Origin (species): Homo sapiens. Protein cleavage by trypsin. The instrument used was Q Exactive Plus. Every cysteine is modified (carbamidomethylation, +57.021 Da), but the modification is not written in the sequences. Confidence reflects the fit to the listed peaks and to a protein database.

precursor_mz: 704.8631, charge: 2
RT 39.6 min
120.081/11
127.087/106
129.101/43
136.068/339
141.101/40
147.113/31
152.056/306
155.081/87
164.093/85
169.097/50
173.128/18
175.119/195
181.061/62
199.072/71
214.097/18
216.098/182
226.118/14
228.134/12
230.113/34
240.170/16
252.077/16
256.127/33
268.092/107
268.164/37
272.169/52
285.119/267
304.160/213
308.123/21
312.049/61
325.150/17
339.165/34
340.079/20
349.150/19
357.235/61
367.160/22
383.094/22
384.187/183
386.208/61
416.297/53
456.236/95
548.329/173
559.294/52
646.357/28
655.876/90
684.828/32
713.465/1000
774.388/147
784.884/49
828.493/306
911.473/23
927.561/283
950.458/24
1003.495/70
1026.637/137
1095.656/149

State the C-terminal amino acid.
The residue is arginine (R).

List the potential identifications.
1. SQS(+79.97)VVDPTVLKR (0.99)

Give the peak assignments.
- 175.119: y1+
- 199.072: b2-NH3+
- 216.098: b2+
- 285.119: b3-H3PO4+
- 357.235: y6++
- 383.094: b3+
- 384.187: b4-H3PO4+
- 416.297: y3+
- 548.329: y10-H3PO4++
- 655.876: parent-H3PO4++
- 713.465: y6+
- 828.493: y7+
- 927.561: y8+
- 1026.637: y9+
- 1095.656: y10-H3PO4+